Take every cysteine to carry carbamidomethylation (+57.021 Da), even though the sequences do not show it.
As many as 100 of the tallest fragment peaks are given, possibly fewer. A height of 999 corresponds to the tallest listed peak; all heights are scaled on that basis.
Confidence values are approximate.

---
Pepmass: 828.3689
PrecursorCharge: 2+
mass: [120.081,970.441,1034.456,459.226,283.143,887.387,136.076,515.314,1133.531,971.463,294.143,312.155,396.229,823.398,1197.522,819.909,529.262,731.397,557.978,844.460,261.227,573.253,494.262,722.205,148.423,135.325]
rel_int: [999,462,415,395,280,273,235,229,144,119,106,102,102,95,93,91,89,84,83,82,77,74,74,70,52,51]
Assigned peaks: 494.262: y(4); 887.387: y(7); 1034.456: y(8); 1197.522: y(9); 312.155: b(3); 459.226: b(4); 294.143: b(3)-18; 120.081: imm. F; 136.076: imm. Y
Peptide call: (-17.03)-QTVFYFDDYM(+15.99)TVK
Chance of being right: 0.90
Also possible: none in contention
Mods: cyclisation to pyroglutamate on the N-terminus and oxidation on M10; Calculated monoisotopic mass: 1654.7225 Da; Error: +0.4 ppm; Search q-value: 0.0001; Observed mass: 1654.723 Da

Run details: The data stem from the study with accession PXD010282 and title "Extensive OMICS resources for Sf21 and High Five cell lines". Species in the dataset: Spodoptera frugiperda and Trichoplusia ni. Conditions of this sample: strain: High Five; material: cells; extract: tryptic peptides, high pH reversed-phase prefractionated; method: MaxQuant Andromeda peak list, HCD FTMS. The protease here was trypsin. The peak lists were processed by MaxQuant, which moves fragments of known charge to their 1+ m/z.